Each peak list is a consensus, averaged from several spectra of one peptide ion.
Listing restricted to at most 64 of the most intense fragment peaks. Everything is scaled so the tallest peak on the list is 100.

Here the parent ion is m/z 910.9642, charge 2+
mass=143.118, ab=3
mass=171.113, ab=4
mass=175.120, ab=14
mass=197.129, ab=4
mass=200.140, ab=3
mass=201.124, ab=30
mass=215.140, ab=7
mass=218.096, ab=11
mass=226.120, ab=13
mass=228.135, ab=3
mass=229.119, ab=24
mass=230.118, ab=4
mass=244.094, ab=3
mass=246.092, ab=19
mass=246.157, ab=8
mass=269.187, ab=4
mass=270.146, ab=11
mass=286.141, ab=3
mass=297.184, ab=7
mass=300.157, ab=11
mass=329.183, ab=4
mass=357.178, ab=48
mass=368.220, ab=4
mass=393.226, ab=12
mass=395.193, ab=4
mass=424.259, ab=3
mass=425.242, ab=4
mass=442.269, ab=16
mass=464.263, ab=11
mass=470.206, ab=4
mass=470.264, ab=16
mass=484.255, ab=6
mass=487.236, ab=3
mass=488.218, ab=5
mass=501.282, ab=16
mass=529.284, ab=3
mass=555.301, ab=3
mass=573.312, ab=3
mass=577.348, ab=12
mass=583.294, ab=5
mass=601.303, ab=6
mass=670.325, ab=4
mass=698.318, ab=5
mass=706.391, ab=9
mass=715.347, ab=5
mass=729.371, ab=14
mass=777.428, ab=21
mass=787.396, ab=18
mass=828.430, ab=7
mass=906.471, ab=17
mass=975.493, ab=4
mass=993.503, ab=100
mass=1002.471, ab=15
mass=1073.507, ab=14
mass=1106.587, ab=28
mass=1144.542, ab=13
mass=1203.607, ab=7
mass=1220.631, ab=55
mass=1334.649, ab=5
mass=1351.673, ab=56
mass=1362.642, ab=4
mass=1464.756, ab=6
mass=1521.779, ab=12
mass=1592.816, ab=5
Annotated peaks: 175.120 y1, 246.157 y2, 393.226 y3, 464.263 y4, 577.348 y5, 706.391 y6, 777.428 y7, 906.471 y8, 993.503 y9, 1106.587 y10, 1220.631 y11, 1351.673 y12, 1464.756 y13, 1521.779 y14, 1592.816 y15, 229.119 b2, 300.157 b3, 357.178 b4, 470.264 b5, 601.303 b6, 715.347 b7, 828.430 b8, 975.493 y9-H2O, 1203.607 y11-NH3, 1334.649 y12-NH3, 583.294 b6-H2O, 698.318 b7-NH3, 201.124 a2, 329.183 a4, 442.269 a5, 573.312 a6, 143.118 internal GL-CO, 171.113 internal GL, 200.140 internal NI-CO, 218.096 internal MN-CO, 228.135 internal NI, 246.092 internal MN, 230.118 b2 iso1
Call: DIAGLMNISEAELAFAR - near certain, 99%
Modified residues: none
Molecular formula: C79H129N21O26S
Monoisotopic mass: 1819.9138 Da
Bonds covered: 15 of 16
Order not shown by the fragments: D1-I2

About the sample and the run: The origin of the sample is Escherichia coli. Fragmentation technique: HCD.